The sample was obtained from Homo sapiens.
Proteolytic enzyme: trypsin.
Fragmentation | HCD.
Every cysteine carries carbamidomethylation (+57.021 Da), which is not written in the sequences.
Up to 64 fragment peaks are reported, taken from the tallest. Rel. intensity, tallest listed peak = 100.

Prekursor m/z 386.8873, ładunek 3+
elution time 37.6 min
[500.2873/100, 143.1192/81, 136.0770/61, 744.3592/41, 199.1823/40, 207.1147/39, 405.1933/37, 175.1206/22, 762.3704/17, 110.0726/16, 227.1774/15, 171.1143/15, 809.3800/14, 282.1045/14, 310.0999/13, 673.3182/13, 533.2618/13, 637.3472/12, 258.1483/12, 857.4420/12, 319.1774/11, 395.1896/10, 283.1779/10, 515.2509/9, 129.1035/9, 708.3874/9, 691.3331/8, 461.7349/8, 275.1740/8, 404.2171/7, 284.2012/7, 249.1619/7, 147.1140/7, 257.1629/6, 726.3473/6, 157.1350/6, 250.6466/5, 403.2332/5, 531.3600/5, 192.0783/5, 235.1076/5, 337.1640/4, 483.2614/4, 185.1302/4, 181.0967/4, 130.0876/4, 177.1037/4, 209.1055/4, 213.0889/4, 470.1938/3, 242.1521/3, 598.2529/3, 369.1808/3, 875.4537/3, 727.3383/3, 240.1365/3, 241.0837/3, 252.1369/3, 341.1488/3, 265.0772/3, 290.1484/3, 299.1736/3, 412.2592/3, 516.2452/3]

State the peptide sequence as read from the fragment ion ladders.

The precursor sits at m/z 386.8873 with charge 3+, so the neutral mass is 1157.640 Da.

y ladder, starting at 19.018 for water plus a proton, read from the C-terminus:
y1 147.1140: +128.0962 = K
y2 275.1740: +128.0600 = Q
y3 404.2171: +129.0431 = E
y4 533.2618: +129.0447 = E
y6 691.3331: +158.0713 = a gap, perhaps A + S, or G + T
y7 762.3704: +71.0373 = A
y8 875.4537: +113.0833 = L/I
Delta (MH+ - last y): 283.19 = a stretch that the mass alone does not identify

From a start of one proton (1.007), the b ions read from the N-terminal end:
b2 171.1143: +170.1070 = a gap, perhaps A + V, or G + L/I
b3 284.2012: +113.0869 = L/I

The steps fix <gap 170.1070>LLA<gap 158.0713>EEQK, where a mass stands for residues that they leave open. Mass does not tell L from I, so L stands for either.

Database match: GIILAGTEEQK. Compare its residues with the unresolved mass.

GI accounts for the 170.1070 gap (calc. 170.106).
GT accounts for the 158.0713 gap (calc. 158.069).
Calculated mass 1157.629 Da; observed 1157.640 Da.

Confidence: 99%
Fragment matches: {"143.1192": "a2", "744.3592": "y7-H2O", "762.3704": "y7", "171.1143": "b2", "673.3182": "y6-H2O", "533.2618": "y4", "258.1483": "y2-NH3", "857.4420": "y8-H2O", "515.2509": "y4-H2O", "129.1035": "y1-H2O", "691.3331": "y6", "275.1740": "y2", "404.2171": "y3", "284.2012": "b3", "147.1140": "y1", "257.1629": "y2-H2O", "337.1640": "y6-H2O^2", "130.0876": "y1-NH3", "242.1521": "internal-LAG", "875.4537": "y8"}